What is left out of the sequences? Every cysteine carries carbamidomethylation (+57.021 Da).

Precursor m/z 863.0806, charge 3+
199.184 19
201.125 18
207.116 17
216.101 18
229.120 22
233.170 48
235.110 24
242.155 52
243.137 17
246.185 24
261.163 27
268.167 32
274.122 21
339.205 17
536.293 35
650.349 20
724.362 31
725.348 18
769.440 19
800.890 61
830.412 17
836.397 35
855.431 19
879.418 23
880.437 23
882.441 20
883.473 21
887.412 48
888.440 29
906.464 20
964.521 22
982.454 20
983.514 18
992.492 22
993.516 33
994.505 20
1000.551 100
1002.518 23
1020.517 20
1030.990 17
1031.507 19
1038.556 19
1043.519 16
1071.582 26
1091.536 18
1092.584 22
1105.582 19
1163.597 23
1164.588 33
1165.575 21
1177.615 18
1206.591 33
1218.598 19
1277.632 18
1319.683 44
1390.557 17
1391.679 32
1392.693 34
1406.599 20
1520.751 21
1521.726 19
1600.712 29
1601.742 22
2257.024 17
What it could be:
  SFLADAGYGEQELDANSALMELDK	toss-up, 60%
Neutral mass: 2586.220 Da
Interpreted peaks: 906.464 -> y8; 1020.517 -> y9 +N; 1091.536 -> y10 +A; 1206.591 -> y11 +D; 1319.683 -> y12 +L; 235.110 -> b2 +SF; 888.440 -> y8-H2O; 1002.518 -> y9-H2O; 207.116 -> a2

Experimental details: This sample is of Homo sapiens origin. Sample conditions: strain: HK-2; material: cells. The digesting enzyme was trypsin. The fragmentation method was HCD, and the measurements were made on Q Exactive.